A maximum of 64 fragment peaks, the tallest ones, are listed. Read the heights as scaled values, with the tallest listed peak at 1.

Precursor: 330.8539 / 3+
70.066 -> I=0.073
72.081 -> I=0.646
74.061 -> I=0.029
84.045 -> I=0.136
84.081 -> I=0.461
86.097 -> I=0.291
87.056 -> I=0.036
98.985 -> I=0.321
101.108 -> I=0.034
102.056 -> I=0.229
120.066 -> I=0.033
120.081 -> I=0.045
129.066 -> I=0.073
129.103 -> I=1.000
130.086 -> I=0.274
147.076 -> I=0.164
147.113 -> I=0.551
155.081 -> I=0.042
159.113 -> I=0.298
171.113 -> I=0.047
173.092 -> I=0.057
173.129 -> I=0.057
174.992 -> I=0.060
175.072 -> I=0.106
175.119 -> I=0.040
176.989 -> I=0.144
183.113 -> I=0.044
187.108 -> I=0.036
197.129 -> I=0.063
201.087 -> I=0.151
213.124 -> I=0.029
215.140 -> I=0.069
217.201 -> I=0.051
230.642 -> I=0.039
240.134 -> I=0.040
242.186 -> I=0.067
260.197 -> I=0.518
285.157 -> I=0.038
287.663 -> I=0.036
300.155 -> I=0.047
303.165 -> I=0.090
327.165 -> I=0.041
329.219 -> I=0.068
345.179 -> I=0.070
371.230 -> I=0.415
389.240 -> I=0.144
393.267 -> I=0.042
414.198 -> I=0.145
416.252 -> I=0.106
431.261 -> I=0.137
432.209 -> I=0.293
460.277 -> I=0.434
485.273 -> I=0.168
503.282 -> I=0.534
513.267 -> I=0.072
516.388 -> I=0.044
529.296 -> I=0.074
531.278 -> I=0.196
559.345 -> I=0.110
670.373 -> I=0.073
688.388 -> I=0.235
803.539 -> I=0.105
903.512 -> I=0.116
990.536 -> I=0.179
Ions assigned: y1+ +K at 147.113 | y1++ at 74.061 | y2+ +L at 260.197 | y3+ +E at 389.240 | y4+ +A at 460.277 | y4++ at 230.642 | y5+ +V at 559.345 | y6+ +E at 688.388 | y8+ +SK at 903.512 | b2+ +SS at 175.072 | b3+ +K at 303.165 | b4+ +E at 432.209 | b5+ +V at 531.278 | y1-H2O+ at 129.103 | y1-NH3+ at 130.086 | y2-H2O+ at 242.186 | y3-H2O+ at 371.230 | y6-H2O+ at 670.373 | b3-H2O+ at 285.157 | b4-H2O+ at 414.198 | b5-H2O+ at 513.267 | a2+ at 147.076 | a5+ at 503.282 | VA internal at 171.113 | AE-CO internal at 173.092 | AE internal at 201.087 | EVA internal at 300.155 | SKE-H2O internal at 327.165 | SKE internal at 345.179 | immonium V at 72.081 | immonium E-H2O at 84.045 | immonium K-NH3 at 84.081 | immonium L/I at 86.097 | immonium K at 101.108 | immonium E at 102.056
Candidate peptides: {"SSKEVAELK": "99%"}
Modifications: none; Elemental formula: C42H75N11O16; Monoisotopic mass: 989.5393 Da; Mass error: +0.5 ppm; Share of listed intensity explained: 76%; Bonds covered: 8 of 8; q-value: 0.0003; Measured neutral mass: 989.540 Da

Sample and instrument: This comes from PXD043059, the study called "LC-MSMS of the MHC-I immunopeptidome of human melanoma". The biological source of the sample is Homo sapiens. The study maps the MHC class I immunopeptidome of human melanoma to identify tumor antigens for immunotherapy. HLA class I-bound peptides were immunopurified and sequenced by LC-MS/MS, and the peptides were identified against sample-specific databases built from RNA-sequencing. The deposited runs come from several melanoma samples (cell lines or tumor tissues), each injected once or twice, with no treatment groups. Recorded for this sample: extract: MHC class I immunoprecipitated peptides. The spectra come from peptides that were not subjected to protease digestion. These spectra were measured on orbitrap.